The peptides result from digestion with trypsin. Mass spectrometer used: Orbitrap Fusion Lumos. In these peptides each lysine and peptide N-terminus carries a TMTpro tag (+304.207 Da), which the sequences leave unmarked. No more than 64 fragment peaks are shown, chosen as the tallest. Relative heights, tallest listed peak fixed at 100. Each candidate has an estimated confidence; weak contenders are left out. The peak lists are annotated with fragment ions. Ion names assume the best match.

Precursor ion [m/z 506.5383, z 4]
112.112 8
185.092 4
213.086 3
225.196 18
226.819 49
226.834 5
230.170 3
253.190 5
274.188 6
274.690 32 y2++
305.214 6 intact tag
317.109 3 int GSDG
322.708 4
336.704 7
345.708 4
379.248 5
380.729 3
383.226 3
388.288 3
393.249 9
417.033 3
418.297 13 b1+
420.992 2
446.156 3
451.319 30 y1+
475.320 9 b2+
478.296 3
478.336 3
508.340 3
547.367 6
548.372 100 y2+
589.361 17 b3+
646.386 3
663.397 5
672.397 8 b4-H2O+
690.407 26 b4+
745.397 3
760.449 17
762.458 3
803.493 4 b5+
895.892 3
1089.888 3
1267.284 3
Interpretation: LGNTLGSDGENLPK, probability 99%
Chemical formula: C75[13C]14H149N19[15N]4O29; Calculated mass: 2022.1243 Da; Mass error: -0.1 ppm; Share of listed intensity explained: 55%; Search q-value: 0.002; Precursor neutral mass: 2022.124 Da